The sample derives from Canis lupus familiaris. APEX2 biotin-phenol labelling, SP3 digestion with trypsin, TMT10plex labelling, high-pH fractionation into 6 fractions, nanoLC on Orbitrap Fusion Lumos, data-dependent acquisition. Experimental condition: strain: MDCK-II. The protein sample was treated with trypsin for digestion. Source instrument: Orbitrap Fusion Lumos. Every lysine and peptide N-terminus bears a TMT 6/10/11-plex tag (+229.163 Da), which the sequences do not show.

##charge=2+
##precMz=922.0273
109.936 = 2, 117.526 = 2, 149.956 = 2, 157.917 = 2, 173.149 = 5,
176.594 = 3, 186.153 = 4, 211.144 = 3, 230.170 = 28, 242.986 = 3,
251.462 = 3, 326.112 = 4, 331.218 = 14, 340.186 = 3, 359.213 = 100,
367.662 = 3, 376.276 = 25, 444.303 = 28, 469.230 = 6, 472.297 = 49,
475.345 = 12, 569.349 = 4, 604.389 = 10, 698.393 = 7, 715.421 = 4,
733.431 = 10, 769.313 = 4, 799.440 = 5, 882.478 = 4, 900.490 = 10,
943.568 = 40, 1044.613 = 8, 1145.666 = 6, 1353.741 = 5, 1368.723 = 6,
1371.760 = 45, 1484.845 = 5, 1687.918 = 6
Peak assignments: 359.213 b_1; 472.297 b_2; 1371.760 y_10; 943.568 y_6; 444.303 a_2; 230.170 tag ion; 376.276 y_1; 331.218 a_1; 475.345 y_2; 733.431 y_4; 604.389 y_3; 900.490 b_6; 1044.613 y_7; 698.393 b_4; 1145.666 y_8; 469.230 int. PIEE; 1368.723 b_10; 799.440 b_5; 1353.741 y_10-H2O; 1484.845 y_11; 882.478 b_6-H2O; 715.421 y_4-H2O; 569.349 b_3; 211.144 int. IP; 340.186 int. IPE
Best match: EIPETTPIEEVK
Certainty: confident
Molecular formula: C77[13C]8H141N15[15N]2O27
Precursor error: +0.5 ppm
Intensity explained: 91%
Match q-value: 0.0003
Protein: La ribonucleoprotein 4 (LARP4, A0A8I3P1H3)
Precursor neutral mass: 1842.040 Da